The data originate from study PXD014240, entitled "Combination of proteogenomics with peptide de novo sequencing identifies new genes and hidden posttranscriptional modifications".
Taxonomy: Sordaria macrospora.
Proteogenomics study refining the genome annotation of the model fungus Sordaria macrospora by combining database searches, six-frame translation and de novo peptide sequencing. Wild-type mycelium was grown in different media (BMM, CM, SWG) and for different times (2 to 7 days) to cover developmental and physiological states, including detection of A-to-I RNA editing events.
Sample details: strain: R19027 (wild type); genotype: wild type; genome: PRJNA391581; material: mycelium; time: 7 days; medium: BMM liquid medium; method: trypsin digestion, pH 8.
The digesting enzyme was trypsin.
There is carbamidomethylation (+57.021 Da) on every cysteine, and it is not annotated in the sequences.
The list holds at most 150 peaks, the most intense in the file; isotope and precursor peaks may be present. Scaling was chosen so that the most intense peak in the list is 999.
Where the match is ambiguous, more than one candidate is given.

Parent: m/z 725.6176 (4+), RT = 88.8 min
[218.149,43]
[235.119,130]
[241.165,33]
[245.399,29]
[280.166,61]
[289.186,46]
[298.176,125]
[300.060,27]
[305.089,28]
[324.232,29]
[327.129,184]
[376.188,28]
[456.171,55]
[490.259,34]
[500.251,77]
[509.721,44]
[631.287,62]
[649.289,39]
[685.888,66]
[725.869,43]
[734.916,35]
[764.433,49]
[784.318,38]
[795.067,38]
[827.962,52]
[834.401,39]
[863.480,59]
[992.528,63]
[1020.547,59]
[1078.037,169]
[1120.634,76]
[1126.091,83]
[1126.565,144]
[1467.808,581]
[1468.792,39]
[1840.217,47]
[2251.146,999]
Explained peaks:
218.149: y2+
235.119: int. PH
280.166: int. PSL-H2O
289.186: y3+
298.176: int. PSL
327.129: int. PGGD
376.188: int. DIF
456.171: int. PGGDE
500.251: b5-H2O+
631.287: b6-H2O+
649.289: b6+
685.888: y12++
764.433: y7+
992.528: y9+
1020.547: y18++
1120.634: y10+
1126.091: y21++
1467.808: y13+
2251.146: y21+
Sequences that fit:
#1 YGPSLMPGGDEAAWPHIKDIFQSIAAK (prob. 0.90)
Theoretical neutral mass: 2898.4375 Da; Mass error: +1.3 ppm; Intensity explained: 75%; Bonds covered: 9 of 26; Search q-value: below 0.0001; Protein match: 6-phosphogluconate dehydrogenase, decarboxylating (SMACR_02832, A0A8S9A005); Residues: 139-165; Species: Sordaria macrospora; Precursor neutral mass: 2898.441 Da